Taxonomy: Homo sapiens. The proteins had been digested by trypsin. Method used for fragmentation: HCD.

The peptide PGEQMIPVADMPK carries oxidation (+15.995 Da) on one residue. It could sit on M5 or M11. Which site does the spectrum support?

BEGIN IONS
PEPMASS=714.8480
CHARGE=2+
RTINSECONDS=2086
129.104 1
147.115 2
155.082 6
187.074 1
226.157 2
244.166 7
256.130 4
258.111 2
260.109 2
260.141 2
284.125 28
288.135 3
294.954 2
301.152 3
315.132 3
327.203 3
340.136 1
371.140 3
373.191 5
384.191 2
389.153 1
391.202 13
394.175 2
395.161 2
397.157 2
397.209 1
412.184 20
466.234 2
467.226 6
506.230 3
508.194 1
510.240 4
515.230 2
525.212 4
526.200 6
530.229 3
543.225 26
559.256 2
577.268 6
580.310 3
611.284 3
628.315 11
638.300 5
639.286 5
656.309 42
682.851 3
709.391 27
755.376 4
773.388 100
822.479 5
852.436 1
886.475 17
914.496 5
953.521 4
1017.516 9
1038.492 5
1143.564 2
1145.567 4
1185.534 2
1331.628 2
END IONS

Looking at b5 at 543.225, b6 at 656.309 and y7 at 773.388, the match is with M11, not with M5. The peptide is PGEQMIPVADM(+15.99)PK, with the modification on M11.

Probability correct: 0.99
Marked peaks:
* 147.115 = y1
* 244.166 = y2
* 391.202 = y3
* 506.230 = y4
* 577.268 = y5
* 773.388 = y7
* 886.475 = y8
* 1017.516 = y9
* 1145.567 = y10
* 1331.628 = y12
* 155.082 = b2
* 284.125 = b3
* 412.184 = b4
* 543.225 = b5
* 656.309 = b6
* 852.436 = b8
* 1038.492 = b10
* 1185.534 = b11
* 129.104 = y1-H2O
* 226.157 = y2-H2O
* 327.203 = y3-CH4SO
* 373.191 = y3-H2O
* 559.256 = y5-H2O
* 709.391 = y7-CH4SO
* 755.376 = y7-H2O
* 822.479 = y8-CH4SO
* 953.521 = y9-CH4SO
* 394.175 = b4-H2O
* 395.161 = b4-NH3
* 525.212 = b5-H2O
* 526.200 = b5-NH3
* 638.300 = b6-H2O
* 639.286 = b6-NH3
* 256.130 = a3
* 384.191 = a4
* 515.230 = a5
* 628.315 = a6
* 682.851 = prec-CH4SO++
* 187.074 = int. GE
* 258.111 = int. EQ
* 260.109 = int. QM
* 315.132 = int. GEQ
* 371.140 = int. EQM-H2O
* 389.153 = int. EQM
* 530.229 = int. PVADM(+15.99)